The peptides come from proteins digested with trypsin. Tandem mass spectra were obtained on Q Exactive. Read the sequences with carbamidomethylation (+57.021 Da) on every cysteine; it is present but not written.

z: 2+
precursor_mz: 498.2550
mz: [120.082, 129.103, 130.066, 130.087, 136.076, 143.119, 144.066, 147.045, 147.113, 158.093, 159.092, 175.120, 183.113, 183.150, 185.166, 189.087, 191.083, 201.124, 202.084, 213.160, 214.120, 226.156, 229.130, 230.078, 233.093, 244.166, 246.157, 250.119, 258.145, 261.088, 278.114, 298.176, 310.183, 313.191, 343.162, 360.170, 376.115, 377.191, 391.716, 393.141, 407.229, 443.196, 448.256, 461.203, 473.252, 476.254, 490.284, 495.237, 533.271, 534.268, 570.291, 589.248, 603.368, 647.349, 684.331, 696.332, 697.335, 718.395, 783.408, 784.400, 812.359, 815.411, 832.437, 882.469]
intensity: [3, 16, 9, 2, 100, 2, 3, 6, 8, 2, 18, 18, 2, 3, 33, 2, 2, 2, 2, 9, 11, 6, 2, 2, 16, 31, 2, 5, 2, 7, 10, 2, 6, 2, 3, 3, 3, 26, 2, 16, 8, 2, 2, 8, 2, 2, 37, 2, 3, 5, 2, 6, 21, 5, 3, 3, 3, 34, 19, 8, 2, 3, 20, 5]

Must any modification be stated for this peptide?
No reportable modification.

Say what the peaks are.
136.076 is imm Y, 158.093 is y1-NH3, 175.120 is y1, 202.084 is int ND-CO, 229.130 is y2-NH3, 230.078 is int ND, 246.157 is y2, 250.119 is a2, 261.088 is b2-NH3, 278.114 is b2, 343.162 is int NDI, 360.170 is y3-NH3, 376.115 is b3-NH3, 393.141 is b3, 473.252 is y4-NH3, 490.284 is y4, 603.368 is y5, 718.395 is y6, 815.411 is y7-NH3, 832.437 is y7

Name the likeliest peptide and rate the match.
YNDIIMAR [99%]

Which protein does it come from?
Ornithine transcarbamylase, chloroplastic (OTC, O50039), residues 167 to 174 (other genes whose proteins hold it: 2).